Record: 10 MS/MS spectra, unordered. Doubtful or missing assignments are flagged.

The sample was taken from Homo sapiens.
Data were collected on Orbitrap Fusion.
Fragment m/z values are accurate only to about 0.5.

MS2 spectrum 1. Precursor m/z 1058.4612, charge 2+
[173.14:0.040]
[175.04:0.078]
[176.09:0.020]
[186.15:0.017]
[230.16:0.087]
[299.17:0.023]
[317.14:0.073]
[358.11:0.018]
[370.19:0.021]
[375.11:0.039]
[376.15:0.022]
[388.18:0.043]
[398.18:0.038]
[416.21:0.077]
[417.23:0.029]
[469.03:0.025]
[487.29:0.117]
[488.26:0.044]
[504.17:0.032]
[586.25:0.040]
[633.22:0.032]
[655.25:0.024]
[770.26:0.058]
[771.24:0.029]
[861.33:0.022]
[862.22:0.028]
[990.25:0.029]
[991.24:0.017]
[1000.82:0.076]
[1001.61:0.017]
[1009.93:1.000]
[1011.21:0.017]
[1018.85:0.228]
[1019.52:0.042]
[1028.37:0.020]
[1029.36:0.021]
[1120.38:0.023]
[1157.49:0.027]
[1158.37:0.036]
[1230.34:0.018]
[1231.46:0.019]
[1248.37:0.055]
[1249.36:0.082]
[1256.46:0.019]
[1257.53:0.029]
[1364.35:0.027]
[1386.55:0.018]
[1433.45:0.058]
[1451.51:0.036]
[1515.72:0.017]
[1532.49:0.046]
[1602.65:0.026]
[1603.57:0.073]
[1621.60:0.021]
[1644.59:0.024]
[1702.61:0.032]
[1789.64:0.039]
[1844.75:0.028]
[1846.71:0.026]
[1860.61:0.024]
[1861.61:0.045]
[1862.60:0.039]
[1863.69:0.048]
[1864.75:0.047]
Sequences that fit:
#1 [+229.1629]-SVAVS[+79.9663]DEEEVEEEAER (99%)
Chemical formula: C80[13C]4H136N20[15N]O40P
Theoretical neutral mass: 2114.9096 Da
Mass error: -0.8 ppm
Protein's organism: Homo sapiens
Order not fixed by the main ion series: S5-D6, V10-E11, A14-E15
Ion assignments:
1009.93: parent-H3PO4++
487.29: b3
175.04: y1
416.21: b2
317.14: b1
770.26: b6-H3PO4
1248.37: y10
488.26: b3 iso1
388.18: a2
586.25: b4
375.11: y3
398.18: b2-H2O
504.17: y4
633.22: y5
990.25: y8
771.24: b6-H3PO4 iso1
417.23: b2 iso1
1157.49: b9-H3PO4
1602.65: y14-H3PO4
655.25: b5-H3PO4
861.33: y7
1028.37: b8-H3PO4
1256.46: b10-H3PO4
1231.46: y10-NH3
358.11: y3-NH3
991.24: y8 iso1

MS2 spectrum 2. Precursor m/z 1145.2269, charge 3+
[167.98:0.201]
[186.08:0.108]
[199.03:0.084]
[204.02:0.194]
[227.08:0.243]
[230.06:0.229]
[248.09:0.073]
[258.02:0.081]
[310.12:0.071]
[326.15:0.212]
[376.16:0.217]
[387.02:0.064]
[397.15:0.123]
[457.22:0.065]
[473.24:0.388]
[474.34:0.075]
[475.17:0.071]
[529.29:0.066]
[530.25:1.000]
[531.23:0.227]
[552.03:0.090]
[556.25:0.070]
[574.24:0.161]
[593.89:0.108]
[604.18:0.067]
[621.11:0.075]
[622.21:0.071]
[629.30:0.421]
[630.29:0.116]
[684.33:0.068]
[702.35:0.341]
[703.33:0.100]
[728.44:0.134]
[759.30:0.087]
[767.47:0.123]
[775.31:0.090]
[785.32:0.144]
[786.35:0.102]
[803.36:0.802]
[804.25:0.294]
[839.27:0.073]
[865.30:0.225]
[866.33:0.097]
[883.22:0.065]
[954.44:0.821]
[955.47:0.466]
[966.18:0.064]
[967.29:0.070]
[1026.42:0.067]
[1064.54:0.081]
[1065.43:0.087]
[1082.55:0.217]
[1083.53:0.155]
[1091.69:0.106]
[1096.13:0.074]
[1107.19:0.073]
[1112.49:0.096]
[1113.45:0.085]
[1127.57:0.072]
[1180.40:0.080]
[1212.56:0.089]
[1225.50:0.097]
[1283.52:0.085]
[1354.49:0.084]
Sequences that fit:
#1 [+229.1629]-TGSVQTPPDLES[+79.9663]SEEVDAAEGAPEVVGPK[+229.1629] (50%)
#2 [+229.1629]-TGSVQTPPDLESS[+79.9663]EEVDAAEGAPEVVGPK[+229.1629] (50%)
Protein's organism: Homo sapiens
Ion assignments (best match):
530.25: y3
954.44: y7
803.36: b6
955.47: y7 iso1
629.30: y4
473.24: y2
702.35: b5
804.25: b6 iso1
531.23: y3 iso1
1082.55: y9
376.16: y1
574.24: b4
1083.53: y9 iso1
785.32: b6-H2O
728.44: y5
630.29: y4 iso1
703.33: b5 iso1
1225.50: b10
775.31: y14-H2O++ or a6
1065.43: y9-NH3
1354.49: b11 or b25-H3PO4++
1064.54: y9-H2O
474.34: y2 iso1
1096.13: y19-H2O++
1127.57: b20-H3PO4++
556.25: b4-H2O
684.33: b5-H2O
457.22: b3-H2O

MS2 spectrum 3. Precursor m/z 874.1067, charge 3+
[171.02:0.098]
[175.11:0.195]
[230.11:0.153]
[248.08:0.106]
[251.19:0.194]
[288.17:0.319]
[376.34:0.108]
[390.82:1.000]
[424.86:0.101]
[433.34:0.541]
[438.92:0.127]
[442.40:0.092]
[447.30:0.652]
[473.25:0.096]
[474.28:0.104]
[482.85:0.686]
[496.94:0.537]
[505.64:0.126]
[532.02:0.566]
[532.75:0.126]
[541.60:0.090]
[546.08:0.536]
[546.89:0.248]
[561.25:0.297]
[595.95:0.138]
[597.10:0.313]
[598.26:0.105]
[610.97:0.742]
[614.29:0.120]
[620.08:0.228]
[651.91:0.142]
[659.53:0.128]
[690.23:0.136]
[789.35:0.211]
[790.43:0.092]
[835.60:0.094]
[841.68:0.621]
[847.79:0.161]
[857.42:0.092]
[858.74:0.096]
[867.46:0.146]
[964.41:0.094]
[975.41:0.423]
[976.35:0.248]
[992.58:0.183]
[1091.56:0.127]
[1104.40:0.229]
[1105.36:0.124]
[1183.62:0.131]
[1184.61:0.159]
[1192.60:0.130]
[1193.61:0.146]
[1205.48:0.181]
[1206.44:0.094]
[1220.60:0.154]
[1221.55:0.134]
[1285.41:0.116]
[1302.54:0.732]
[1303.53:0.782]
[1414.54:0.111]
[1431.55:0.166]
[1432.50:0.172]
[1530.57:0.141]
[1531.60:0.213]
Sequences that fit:
#1 [+229.1629]-DRLPS[+79.9663]IVVEPTEGEVESGELR (99%)
Chemical formula: C106[13C]4H184N28[15N]O42P
Theoretical neutral mass: 2619.2996 Da
Mass error: -0.5 ppm
Protein's organism: Homo sapiens
Order not fixed by the main ion series: D1-R2, P4-V7, G13-E14, G18-E19
Ion assignments:
390.82: b5-H3PO4++
610.97: b9-H3PO4++
1302.54: y12
447.30: b6-H3PO4++
841.68: parent-H3PO4+++
496.94: b7-H3PO4++
546.08: b7++ or b8-H3PO4++
975.41: y9
288.17: y2
561.25: y5
976.35: y9 iso1
1104.40: y10
789.35: y7
175.11: y1
251.19: b2++
992.58: b7-H3PO4
1205.48: y11
1432.50: y13 iso1
1431.55: y13
1220.60: b9-H3PO4
867.46: b14-H3PO4++
651.91: y12++
1530.57: y14
690.23: y6
1221.55: b9-H3PO4 iso1
659.53: b10-H3PO4++
1091.56: b8-H3PO4
1105.36: y10 iso1
614.29: b3
1414.54: y13-NH3
474.28: y4
473.25: a2
1206.44: y11 iso1
790.43: y7 iso1

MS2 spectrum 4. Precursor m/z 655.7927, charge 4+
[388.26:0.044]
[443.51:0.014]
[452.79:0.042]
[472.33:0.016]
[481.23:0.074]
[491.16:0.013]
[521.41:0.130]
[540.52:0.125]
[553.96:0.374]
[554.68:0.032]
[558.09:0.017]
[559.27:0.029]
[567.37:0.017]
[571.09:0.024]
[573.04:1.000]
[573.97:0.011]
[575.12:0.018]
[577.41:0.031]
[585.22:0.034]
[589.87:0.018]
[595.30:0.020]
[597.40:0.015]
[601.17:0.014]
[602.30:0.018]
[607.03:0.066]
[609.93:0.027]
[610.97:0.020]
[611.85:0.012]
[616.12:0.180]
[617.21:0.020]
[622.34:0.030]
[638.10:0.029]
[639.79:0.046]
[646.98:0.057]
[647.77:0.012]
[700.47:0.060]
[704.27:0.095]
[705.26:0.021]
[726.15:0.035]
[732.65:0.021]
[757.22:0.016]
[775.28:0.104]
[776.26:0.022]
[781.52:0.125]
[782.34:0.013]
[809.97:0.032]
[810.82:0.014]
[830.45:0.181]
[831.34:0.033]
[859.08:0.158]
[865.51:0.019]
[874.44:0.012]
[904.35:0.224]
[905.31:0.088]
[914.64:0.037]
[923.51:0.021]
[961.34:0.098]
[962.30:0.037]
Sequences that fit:
#1 [+229.1629]-TDEEAEGPYS[+79.9663]DNEM[+15.9949]LTHK[+229.1629] (85%)
#2 [+229.1629]-TDEEAEGPYSDNEM[+15.9949]LT[+79.9663]HK[+229.1629] (10%)
Chemical formula: C101[13C]8H169N24[15N]2O44PS
Theoretical neutral mass: 2619.1453 Da
Mass error: -1.4 ppm
Protein's organism: Homo sapiens
Order not fixed by the main ion series: T1-E4, P8-Y9, S10-D11, N12-K18
Ion assignments (best match):
573.04: y12+++
553.96: y11+++
904.35: b6
830.45: y11++
616.12: y13+++
859.08: y12++
781.52: y11-H3PO4++ or y10++
775.28: b5
961.34: b7
704.27: b4
905.31: b6 iso1
700.47: y9++
962.30: b7 iso1
559.27: y7++
776.26: b5 iso1
705.26: b4 iso1
923.51: y13++

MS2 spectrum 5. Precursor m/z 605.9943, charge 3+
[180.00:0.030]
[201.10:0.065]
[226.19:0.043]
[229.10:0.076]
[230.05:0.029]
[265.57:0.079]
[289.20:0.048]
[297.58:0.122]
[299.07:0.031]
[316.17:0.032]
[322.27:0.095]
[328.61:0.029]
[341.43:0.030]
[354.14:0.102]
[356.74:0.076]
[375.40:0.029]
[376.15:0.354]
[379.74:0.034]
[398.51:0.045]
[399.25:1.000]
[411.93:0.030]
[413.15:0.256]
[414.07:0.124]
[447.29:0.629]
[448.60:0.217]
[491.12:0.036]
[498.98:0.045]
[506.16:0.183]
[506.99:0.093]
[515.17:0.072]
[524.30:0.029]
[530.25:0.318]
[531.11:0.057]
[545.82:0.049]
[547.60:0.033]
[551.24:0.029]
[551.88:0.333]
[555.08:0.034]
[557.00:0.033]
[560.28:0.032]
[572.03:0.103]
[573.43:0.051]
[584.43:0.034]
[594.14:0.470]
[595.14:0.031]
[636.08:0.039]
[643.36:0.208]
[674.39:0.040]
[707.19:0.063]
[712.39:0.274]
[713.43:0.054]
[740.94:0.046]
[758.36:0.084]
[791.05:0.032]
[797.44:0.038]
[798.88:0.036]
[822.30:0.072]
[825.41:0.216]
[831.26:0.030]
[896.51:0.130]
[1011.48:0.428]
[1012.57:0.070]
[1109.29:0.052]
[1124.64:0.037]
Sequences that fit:
#1 [+229.1629]-AITGAS[+79.9663]LADIM[+15.9949]AK[+229.1629] (99%)
Chemical formula: C70[13C]8H137N16[15N]2O26PS
Theoretical neutral mass: 1814.9619 Da
Mass error: -0.4 ppm
Protein's organism: Homo sapiens
Order not fixed by the main ion series: I2-T3, S6-A8, M11-A12
Ion assignments:
447.29: y2 or y6++
594.14: y3
1011.48: b9-H3PO4
376.15: y1
413.15: b7-H3PO4++
448.60: b8-H3PO4++
825.41: b7-H3PO4
643.36: b5
506.16: b9-H3PO4++
896.51: b8-H3PO4
297.58: y3++
572.03: b4
354.14: y4++
322.27: b5++
758.36: y12++
356.74: b6-H3PO4++
822.30: y5
515.17: b3
1012.57: b9-H3PO4 iso1
707.19: y4
1109.29: b9
1124.64: b10-H3PO4
595.14: y3 iso1

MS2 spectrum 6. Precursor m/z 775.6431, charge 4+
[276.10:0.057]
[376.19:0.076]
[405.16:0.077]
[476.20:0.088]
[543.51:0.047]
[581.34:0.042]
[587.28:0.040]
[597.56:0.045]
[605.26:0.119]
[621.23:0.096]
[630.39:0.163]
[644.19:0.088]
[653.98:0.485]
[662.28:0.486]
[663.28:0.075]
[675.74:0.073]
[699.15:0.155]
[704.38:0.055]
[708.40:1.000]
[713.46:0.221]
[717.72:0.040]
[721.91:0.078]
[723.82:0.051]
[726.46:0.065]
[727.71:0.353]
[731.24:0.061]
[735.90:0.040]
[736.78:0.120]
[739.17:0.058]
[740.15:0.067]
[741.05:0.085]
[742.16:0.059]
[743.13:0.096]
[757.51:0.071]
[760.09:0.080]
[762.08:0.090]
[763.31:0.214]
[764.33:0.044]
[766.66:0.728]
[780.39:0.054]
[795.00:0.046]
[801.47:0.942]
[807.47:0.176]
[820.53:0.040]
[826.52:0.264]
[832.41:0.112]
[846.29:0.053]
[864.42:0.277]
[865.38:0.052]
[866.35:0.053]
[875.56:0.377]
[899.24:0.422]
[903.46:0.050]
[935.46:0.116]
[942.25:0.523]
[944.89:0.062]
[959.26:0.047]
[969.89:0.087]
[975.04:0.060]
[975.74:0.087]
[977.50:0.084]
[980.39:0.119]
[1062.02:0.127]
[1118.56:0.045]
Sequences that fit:
#1 [+229.1629]-K[+229.1629]GS[+79.9663]RAS[+79.9663]LGALSLEAYLTTGEAETR (80%)
#2 [+229.1629]-K[+229.1629]GSRAS[+79.9663]LGALS[+79.9663]LEAYLTTGEAETR (10%)
#3 [+229.1629]-K[+229.1629]GS[+79.9663]RASLGALS[+79.9663]LEAYLTTGEAETR (5%)
Protein's organism: Homo sapiens
Ion assignments (best match):
708.40: b15+++
942.25: b22+++
662.28: y6
653.98: b14+++
899.24: b21+++
875.56: b20+++
727.71: y13++
864.42: y8
713.46: b3-H3PO4
763.31: y7
630.39: b13+++
1062.02: b15++
605.26: y5
980.39: b14++
832.41: b19+++ or y23-H2O+++
762.08: y14-H2O++
644.19: y6-H2O or b2
476.20: y4
977.50: y9
405.16: y3
663.28: y6 iso1
944.89: b13++
276.10: y2
846.29: y8-H2O
865.38: y8 iso1
723.82: b9++
1118.56: b16++
764.33: y7 iso1

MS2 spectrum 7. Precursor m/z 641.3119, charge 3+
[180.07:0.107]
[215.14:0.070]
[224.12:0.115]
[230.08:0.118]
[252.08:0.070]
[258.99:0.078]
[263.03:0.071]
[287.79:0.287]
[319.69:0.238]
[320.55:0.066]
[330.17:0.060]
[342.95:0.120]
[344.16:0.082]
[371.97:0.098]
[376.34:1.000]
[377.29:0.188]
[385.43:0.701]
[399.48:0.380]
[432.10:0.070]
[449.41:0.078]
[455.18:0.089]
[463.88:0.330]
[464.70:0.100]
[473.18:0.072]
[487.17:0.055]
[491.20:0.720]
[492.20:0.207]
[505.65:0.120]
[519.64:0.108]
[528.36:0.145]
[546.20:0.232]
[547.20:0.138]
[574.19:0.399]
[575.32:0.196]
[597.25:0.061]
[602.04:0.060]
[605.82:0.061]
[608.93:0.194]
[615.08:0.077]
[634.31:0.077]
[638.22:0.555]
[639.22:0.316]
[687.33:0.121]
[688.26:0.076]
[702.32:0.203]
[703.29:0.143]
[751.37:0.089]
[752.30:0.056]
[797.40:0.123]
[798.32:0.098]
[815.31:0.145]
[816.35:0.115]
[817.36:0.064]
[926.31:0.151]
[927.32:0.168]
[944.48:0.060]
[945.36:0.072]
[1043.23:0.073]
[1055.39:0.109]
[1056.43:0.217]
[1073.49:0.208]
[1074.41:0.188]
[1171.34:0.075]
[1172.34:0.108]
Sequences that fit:
#1 [+229.1629]-TTNSS[+79.9663]LEEIM[+15.9949]DK[+229.1629] (50%)
#2 [+229.1629]-TTNS[+79.9663]SLEEIM[+15.9949]DK[+229.1629] (45%)
Protein's organism: Homo sapiens
Ion assignments (best match):
376.34: y1
491.20: y2
638.22: y3
319.69: y3++
546.20: b3
1073.49: b8-H3PO4
492.20: y2 iso1
702.32: b5-H3PO4
608.93: parent-H3PO4+++
377.29: y1 iso1
815.31: b6-H3PO4
528.36: b3-H2O
505.65: y6++
751.37: y4
1171.34: b8
432.10: b2
944.48: b7-H3PO4
752.30: y4 iso1

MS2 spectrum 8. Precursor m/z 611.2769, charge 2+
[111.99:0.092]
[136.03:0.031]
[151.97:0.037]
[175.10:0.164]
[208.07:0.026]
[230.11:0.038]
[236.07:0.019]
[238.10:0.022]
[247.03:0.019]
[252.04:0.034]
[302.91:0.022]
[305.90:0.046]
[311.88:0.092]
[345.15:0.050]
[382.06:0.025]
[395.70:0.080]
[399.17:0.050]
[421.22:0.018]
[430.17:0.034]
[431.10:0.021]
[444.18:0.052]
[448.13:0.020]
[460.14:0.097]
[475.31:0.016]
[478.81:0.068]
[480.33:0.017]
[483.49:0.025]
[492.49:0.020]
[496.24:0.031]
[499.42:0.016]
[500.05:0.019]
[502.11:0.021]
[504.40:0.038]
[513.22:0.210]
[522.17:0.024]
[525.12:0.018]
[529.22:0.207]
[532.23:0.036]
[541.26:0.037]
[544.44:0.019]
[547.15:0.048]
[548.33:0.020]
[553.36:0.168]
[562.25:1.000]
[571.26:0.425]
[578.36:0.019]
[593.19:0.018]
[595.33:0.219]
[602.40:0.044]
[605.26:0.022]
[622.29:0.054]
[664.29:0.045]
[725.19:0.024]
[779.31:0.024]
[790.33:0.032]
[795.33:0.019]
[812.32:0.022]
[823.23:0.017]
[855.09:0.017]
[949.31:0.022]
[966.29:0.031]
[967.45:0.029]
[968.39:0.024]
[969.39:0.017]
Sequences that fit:
#1 [+229.1629]-DDS[+79.9663]PVSHR (99%)
Chemical formula: C44[13C]4H78N14[15N]O20P
Theoretical neutral mass: 1220.5390 Da
Mass error: +0.2 ppm
Protein's organism: Homo sapiens
Order not fixed by the main ion series: P4-V5, S6-H7
Ion assignments:
562.25: parent-H3PO4++
595.33: y5
529.22: b3-H3PO4
175.10: y1
460.14: b2
399.17: y3
345.15: b1
664.29: y6-H3PO4
602.40: parent-H2O++
725.19: b5-H3PO4
779.31: y7-H3PO4
949.31: b7-H3PO4
812.32: b6-H3PO4

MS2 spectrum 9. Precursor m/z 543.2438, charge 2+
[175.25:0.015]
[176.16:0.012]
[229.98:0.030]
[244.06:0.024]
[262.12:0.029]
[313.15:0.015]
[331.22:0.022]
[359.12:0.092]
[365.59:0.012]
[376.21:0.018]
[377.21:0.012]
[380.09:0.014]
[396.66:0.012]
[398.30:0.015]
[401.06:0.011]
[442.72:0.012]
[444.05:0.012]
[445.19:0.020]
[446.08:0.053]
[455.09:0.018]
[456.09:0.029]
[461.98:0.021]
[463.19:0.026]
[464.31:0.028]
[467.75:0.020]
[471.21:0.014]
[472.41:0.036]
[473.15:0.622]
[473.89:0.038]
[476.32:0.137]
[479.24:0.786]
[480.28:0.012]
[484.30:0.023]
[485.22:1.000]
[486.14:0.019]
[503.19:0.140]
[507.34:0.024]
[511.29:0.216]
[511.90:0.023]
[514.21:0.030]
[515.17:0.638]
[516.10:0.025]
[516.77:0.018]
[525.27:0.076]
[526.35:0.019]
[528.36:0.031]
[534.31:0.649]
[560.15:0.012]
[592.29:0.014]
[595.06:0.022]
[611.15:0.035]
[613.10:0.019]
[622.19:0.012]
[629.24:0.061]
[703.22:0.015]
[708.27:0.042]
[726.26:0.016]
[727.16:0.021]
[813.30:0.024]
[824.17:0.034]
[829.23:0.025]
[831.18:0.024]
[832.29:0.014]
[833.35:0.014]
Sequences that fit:
#1 [+229.1629]-ESS[+79.9663]PNSR (90%)
#2 [+229.1629]-ES[+79.9663]SPNSR (10%)
Chemical formula: C37[13C]4H70N12[15N]O19P
Theoretical neutral mass: 1084.4753 Da
Mass error: -2.1 ppm
Protein's organism: Homo sapiens
Order not fixed by the main ion series: P4-N5, S6-R7
Ion assignments (best match):
534.31: parent-H2O++
515.17: b3-H3PO4
473.15: y4
359.12: b1
629.24: y6-H3PO4
446.08: b2
824.17: b5
262.12: y2
516.10: b3-H3PO4 iso1
813.30: b6-H3PO4
244.06: y2-H2O
595.06: b3-H2O
331.22: a1
727.16: y6
726.26: b5-H3PO4

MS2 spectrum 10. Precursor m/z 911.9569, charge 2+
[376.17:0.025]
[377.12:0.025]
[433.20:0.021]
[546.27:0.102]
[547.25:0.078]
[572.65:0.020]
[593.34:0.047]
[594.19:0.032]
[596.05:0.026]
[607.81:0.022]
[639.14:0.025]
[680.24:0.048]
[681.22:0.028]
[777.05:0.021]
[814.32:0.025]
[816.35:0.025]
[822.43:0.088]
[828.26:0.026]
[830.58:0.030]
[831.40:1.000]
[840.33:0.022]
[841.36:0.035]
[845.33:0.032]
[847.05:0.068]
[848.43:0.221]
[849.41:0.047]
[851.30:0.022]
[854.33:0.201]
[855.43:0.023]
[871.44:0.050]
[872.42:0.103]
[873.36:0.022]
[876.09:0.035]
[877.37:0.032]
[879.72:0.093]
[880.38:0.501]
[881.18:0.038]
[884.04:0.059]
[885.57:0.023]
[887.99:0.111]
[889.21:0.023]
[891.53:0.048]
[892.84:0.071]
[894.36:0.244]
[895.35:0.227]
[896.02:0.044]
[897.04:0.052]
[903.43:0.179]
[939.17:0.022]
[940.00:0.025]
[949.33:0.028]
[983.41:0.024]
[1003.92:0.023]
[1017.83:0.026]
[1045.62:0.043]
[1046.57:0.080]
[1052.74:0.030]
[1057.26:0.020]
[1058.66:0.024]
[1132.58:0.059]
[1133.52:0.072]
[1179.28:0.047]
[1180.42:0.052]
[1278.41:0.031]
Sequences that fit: unassigned